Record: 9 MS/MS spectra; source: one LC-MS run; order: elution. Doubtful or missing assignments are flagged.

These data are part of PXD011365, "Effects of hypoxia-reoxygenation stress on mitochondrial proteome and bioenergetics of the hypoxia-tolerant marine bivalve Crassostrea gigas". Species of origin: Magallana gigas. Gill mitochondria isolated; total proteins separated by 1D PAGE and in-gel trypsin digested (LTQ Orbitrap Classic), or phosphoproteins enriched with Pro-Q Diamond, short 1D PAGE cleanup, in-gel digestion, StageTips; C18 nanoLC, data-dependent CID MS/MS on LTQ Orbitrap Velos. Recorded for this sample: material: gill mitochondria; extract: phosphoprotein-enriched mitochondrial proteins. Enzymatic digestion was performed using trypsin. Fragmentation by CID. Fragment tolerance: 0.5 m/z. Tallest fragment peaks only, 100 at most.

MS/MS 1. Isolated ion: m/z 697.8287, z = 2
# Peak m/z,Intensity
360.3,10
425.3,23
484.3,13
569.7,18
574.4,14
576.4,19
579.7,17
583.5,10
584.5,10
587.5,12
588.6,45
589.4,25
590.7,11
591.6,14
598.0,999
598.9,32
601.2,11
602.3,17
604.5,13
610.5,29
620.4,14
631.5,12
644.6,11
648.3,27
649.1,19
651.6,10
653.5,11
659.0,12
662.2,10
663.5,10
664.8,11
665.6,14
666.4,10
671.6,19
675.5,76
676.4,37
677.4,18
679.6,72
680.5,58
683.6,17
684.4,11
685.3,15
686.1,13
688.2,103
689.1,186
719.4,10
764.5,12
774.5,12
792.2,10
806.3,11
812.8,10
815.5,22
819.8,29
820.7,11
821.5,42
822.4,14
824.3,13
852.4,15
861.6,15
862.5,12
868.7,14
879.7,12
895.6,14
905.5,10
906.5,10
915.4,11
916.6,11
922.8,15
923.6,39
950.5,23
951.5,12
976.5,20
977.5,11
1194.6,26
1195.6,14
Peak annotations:
* 598.0 = y12(2+)
* 648.3 = y13(2+)
* 689.1 = prec-H2O(2+)
* 821.5 = y9
* 822.4 = y9 isotope
* 950.5 = y10
* 951.5 = y10 isotope
* 1194.6 = y12
* 1195.6 = y12 isotope
Sequences that fit:
1) VTPFEGSTSQ[+0.9840]GGAR	95%

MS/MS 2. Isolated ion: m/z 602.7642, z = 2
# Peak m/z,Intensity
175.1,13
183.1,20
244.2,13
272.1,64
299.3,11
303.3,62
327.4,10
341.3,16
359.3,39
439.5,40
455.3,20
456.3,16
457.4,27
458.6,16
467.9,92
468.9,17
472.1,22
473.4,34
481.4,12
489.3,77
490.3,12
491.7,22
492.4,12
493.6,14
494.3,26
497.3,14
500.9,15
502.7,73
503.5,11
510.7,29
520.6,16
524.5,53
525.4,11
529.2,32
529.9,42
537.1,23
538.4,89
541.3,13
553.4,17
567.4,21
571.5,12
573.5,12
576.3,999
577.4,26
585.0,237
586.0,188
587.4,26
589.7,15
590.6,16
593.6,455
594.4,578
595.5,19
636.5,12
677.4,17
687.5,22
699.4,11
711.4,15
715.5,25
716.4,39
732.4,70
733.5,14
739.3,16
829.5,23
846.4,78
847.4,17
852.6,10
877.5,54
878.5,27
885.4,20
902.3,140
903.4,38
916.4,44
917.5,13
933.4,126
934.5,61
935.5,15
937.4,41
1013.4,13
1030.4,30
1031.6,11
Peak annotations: -
Sequences that fit: no confident match

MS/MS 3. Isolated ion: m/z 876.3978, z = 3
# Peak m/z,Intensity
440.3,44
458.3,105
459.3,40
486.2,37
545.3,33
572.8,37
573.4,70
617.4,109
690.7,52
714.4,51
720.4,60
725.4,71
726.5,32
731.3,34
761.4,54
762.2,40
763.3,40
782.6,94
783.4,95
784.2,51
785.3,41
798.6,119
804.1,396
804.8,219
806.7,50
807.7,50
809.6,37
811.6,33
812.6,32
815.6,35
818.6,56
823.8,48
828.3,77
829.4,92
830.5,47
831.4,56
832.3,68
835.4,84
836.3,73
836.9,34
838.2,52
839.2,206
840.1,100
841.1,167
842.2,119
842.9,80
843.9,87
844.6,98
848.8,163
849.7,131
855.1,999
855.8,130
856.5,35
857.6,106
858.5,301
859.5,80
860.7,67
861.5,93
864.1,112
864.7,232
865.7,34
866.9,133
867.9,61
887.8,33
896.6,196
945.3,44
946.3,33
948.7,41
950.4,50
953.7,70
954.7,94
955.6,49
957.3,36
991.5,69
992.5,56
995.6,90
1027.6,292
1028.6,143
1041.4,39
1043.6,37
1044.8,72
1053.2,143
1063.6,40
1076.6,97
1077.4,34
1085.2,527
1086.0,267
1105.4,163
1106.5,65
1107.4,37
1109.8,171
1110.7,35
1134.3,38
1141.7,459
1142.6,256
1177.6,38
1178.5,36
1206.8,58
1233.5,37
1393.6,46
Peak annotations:
* 440.3 = b4-H2O
* 458.3 = b4
* 459.3 = b4 isotope
* 573.4 = b5
* 617.4 = y10(2+)
* 714.4 = y6
* 720.4 = b6
* 725.4 = y12(2+)
* 782.6 = y13(2+)
* 804.1 = y20(3+)
* 828.3 = y7
* 835.4 = b7
* 839.2 = y14(2+)
* 896.6 = y15(2+)
* 950.4 = b8
* 1027.6 = y17(2+)
* 1063.6 = b9
* 1085.2 = y18(2+)
* 1105.4 = y9
* 1106.5 = y9 isotope
* 1109.8 = b19(2+)
* 1141.7 = y19(2+)
* 1177.6 = b10
* 1233.5 = y10
* 1393.6 = b12
Sequences that fit:
1) TDKLDFDDLNSEKNYNSM[+15.9949]AAYR as its M+1 isotope	99%

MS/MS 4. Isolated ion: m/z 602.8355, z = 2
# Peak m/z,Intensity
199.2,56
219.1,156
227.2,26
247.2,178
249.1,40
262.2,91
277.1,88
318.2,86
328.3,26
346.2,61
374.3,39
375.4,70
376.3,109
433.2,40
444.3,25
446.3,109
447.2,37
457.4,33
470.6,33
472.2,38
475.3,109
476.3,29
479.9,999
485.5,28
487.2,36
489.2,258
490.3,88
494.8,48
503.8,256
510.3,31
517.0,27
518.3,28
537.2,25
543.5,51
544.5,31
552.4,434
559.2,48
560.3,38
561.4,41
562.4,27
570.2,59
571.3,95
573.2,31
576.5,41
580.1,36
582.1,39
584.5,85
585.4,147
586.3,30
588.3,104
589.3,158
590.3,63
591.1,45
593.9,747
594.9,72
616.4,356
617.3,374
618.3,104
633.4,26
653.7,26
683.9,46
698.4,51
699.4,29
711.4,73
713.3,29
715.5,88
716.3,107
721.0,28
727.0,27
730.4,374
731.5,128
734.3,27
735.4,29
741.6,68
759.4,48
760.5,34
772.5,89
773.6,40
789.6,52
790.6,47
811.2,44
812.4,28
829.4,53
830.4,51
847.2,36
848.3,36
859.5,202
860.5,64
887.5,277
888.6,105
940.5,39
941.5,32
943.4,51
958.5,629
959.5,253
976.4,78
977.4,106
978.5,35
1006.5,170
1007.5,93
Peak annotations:
* 219.1 = a2
* 247.2 = b2
* 262.2 = y2
* 318.2 = b3
* 375.4 = y3
* 433.2 = b4
* 446.3 = y4
* 447.2 = y4 isotope
* 472.2 = b5-H2O
* 479.9 = y10(2+)
* 490.3 = b5
* 571.3 = b6-H2O
* 589.3 = b6
* 590.3 = b6 isotope
* 593.9 = prec-H2O(2+)
* 616.4 = y6
* 698.4 = y7-NH3
* 699.4 = y7-NH3 isotope
* 715.5 = y7
* 759.4 = b8
* 772.5 = y8
* 773.6 = y8 isotope
* 887.5 = y9
* 888.6 = y9 isotope
* 940.5 = y10-H2O
* 943.4 = b10
* 958.5 = y10
* 959.5 = y10 isotope
Sequences that fit:
1) FVAN[+0.9840]GVGLAISR	95%

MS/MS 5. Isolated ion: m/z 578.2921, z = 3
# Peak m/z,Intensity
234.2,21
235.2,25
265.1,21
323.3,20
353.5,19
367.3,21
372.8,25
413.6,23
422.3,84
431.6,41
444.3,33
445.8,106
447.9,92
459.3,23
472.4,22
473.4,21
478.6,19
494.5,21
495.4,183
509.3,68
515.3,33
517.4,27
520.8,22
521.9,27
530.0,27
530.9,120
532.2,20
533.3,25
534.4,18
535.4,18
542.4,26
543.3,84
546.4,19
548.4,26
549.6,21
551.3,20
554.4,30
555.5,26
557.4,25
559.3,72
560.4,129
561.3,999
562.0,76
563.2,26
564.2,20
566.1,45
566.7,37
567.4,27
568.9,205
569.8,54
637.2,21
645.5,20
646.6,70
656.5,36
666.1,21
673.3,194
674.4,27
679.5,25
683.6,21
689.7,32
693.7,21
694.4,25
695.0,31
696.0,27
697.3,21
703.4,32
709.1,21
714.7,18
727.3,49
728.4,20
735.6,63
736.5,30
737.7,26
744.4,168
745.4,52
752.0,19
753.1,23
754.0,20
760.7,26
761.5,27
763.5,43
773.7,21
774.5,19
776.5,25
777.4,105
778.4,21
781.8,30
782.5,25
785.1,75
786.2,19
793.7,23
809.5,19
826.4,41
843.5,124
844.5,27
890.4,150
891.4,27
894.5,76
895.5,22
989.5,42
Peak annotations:
* 422.3 = y8(2+)
* 444.3 = y4
* 445.8 = b8(2+)
* 472.4 = b5
* 495.4 = b9(2+)
* 530.9 = b10(2+)
* 559.3 = y5
* 673.3 = y6
* 674.4 = y6 isotope
* 744.4 = y7
* 777.4 = b7
* 778.4 = b7 isotope
* 843.5 = y8
* 844.5 = y8 isotope
* 890.4 = b8
* 891.4 = b8 isotope
* 989.5 = b9
Sequences that fit:
1) VSGVEC[+71.0371]MIVANDPTVK	70%
2) anything else	30%

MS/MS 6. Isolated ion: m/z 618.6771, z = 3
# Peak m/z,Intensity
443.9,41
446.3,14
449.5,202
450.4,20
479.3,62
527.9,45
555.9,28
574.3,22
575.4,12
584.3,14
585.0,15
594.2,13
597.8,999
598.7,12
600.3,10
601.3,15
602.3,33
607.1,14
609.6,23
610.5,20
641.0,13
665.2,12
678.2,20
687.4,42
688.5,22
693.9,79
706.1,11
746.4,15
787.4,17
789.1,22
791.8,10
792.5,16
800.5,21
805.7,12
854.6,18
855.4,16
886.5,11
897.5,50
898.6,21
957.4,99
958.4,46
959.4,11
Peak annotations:
* 443.9 = b7(2+)
* 449.5 = y8(2+)
* 479.3 = b8(2+)
* 527.9 = b9(2+)
* 574.3 = y5
* 687.4 = y6
* 688.5 = y6 isotope
* 789.1 = b14-H2O(2+)
* 800.5 = y7
* 897.5 = y8
* 898.6 = y8 isotope
* 957.4 = b8
* 958.4 = b8 isotope
Sequences that fit:
1) [+57.0215]-TLRPMDDAPIIQSVIK	65%
2) anything else	35%

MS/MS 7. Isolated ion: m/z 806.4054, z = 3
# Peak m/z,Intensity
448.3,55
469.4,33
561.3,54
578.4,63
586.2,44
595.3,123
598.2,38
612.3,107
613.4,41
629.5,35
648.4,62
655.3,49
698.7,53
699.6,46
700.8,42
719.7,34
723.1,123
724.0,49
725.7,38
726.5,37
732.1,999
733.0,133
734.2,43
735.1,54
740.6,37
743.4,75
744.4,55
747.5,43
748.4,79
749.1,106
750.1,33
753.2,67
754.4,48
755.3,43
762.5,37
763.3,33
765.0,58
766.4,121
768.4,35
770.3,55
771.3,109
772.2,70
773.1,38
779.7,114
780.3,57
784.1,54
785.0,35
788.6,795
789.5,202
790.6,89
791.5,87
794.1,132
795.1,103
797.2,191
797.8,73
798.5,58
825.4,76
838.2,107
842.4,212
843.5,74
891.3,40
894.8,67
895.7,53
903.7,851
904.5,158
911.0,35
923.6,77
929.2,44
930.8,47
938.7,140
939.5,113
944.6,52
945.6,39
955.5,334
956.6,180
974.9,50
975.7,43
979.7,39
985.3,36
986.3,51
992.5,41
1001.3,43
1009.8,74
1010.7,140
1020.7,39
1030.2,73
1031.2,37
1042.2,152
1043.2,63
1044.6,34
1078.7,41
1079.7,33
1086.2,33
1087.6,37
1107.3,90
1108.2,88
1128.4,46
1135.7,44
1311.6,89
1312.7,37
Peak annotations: -
Sequences that fit: none found

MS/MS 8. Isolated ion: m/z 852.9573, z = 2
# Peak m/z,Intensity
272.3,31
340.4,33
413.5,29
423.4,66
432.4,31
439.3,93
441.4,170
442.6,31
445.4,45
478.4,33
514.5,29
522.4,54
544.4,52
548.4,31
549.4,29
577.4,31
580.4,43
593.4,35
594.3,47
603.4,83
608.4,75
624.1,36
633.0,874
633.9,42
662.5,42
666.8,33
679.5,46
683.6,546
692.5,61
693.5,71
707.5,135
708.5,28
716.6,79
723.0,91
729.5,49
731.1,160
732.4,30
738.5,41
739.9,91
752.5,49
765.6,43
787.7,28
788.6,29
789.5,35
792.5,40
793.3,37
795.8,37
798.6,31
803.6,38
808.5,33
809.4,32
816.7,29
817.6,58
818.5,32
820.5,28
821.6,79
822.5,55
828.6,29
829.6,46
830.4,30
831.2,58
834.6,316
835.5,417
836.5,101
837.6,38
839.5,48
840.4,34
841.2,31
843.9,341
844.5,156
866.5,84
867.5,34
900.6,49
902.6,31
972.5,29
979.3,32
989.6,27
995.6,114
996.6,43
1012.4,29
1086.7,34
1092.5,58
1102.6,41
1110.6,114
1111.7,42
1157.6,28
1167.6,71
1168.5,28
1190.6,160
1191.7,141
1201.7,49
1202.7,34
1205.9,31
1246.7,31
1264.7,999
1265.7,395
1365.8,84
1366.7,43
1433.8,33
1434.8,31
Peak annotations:
* 340.4 = b3
* 423.4 = b4-H2O
* 441.4 = b4
* 442.6 = b4 isotope
* 548.4 = y4
* 577.4 = b6-H2O
* 633.0 = y11(2+)
* 683.6 = y12(2+)
* 692.5 = b7-H2O
* 693.5 = b7-NH3
* 731.1 = y13-H2O(2+)
* 739.9 = y13(2+)
* 765.6 = y6
* 821.6 = b8-H2O
* 839.5 = b8
* 843.9 = prec-H2O(2+)
* 866.5 = y7
* 867.5 = y7 isotope
* 995.6 = y8
* 996.6 = y8 isotope
* 1092.5 = y9-H2O
* 1110.6 = y9
* 1111.7 = y9 isotope
* 1157.6 = b11
* 1167.6 = y10
* 1168.5 = y10 isotope
* 1246.7 = y11-H2O
* 1264.7 = y11
* 1265.7 = y11 isotope
* 1365.8 = y12
* 1366.7 = y12 isotope
Sequences that fit:
1) LLLTPGN[+0.9840]ETGC[+57.0215]FLIR	90%

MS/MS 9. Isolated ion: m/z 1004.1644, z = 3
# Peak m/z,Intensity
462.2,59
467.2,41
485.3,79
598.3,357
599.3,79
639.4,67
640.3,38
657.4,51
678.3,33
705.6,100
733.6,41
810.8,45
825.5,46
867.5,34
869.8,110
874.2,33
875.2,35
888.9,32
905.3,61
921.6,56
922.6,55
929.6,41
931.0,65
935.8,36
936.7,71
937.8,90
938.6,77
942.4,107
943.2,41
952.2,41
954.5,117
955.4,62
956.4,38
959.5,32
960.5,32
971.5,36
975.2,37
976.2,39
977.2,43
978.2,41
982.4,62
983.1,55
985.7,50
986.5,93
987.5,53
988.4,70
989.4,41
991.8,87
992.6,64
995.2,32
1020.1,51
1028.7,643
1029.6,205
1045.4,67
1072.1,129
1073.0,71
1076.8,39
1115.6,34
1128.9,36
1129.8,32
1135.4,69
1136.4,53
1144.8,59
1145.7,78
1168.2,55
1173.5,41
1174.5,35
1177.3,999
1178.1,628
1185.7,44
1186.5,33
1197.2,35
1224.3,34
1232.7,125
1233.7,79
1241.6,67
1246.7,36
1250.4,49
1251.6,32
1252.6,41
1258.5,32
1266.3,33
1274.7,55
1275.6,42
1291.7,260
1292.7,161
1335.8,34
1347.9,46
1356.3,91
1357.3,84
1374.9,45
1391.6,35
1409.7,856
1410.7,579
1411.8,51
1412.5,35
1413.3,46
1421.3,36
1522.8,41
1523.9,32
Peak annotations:
* 462.2 = y4
* 657.4 = b6
* 678.3 = y6
* 825.5 = y7
* 867.5 = b8
* 937.8 = b17(2+)
* 942.4 = y24(3+)
* 954.5 = b9
* 955.4 = b9 isotope
* 988.4 = y8
* 989.4 = y8 isotope
* 1028.7 = y17(2+)
* 1072.1 = y18(2+)
* 1135.4 = y9
* 1136.4 = y9 isotope
* 1177.3 = y20(2+)
* 1291.7 = y22(2+)
* 1356.3 = y23(2+)
Sequences that fit:
1) GQLETQPLSPPLQKLEDFYM[+15.9949]TDSISR as its M+1 isotope	85%
2) anything else	15%